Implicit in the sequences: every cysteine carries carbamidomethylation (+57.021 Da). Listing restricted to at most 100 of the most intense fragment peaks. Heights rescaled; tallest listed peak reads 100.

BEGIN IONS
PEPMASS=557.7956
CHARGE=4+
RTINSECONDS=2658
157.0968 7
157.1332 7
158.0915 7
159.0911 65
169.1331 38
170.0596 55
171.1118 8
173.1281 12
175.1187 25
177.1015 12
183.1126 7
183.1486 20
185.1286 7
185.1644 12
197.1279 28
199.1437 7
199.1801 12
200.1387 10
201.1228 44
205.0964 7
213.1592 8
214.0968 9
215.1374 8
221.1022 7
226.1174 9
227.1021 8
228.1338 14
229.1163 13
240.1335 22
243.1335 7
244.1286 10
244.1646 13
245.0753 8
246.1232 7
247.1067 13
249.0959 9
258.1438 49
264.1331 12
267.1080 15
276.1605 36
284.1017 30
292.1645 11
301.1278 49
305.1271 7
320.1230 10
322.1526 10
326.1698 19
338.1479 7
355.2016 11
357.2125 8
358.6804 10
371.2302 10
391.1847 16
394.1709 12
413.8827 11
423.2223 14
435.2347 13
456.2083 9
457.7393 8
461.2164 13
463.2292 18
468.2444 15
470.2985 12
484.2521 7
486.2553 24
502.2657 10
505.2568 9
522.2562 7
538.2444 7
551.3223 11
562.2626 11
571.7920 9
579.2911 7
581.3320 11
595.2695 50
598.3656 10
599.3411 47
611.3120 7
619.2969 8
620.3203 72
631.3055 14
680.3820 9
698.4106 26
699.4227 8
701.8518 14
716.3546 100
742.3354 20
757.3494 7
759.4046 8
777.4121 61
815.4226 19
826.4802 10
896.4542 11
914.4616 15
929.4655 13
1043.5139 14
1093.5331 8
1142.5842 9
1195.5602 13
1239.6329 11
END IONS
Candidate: DLKELVQYPVEHPEKFEK, probability 99%
PTMs: none | Mass error: +0.4 ppm | Intensity explained: 40% | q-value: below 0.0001 | Protein match: Cell division cycle protein 48 (hCdc48, B5Y3R0) | Taxon: Phaeodactylum tricornutum | Residues whose order the peaks leave open: D1-L2, P13-E14, E17-K18
Peak identities:
y(2)	276.1605
y(3)	423.2223
y(4)	551.3223
y(6)	777.4121
y(7)	914.4616
y(7) 2+	457.7393
y(8)	1043.5139
y(8) 2+	522.2562
y(9)	1142.5842
y(9) 2+	571.7920
y(10)	1239.6329
y(10) 2+	620.3203
y(10) 3+	413.8827
y(11) 2+	701.8518
y(11) 3+	468.2444
y(13) 2+	815.4226
b(2)	229.1163
b(3)	357.2125
b(4)	486.2553
b(5)	599.3411
b(6)	698.4106
b(7)	826.4802
y(2)-H2O	258.1438
y(6)-H2O	759.4046
y(7)-H2O	896.4542
y(10)-H2O 2+	611.3120
b(5)-H2O	581.3320
a(2)	201.1228
internal PVE	326.1698
internal LKE	371.2302
internal PVEH	463.2292
internal KELV	470.2985
internal PEKF	502.2657
internal PEKFE	631.3055

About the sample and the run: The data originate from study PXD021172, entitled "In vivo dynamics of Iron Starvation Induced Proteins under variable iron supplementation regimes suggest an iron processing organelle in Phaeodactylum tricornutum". organism=Phaeodactylum tricornutum. Sample conditions: material: cells. Proteins were proteolysed with trypsin. Mass spectrometer: Q Exactive Plus.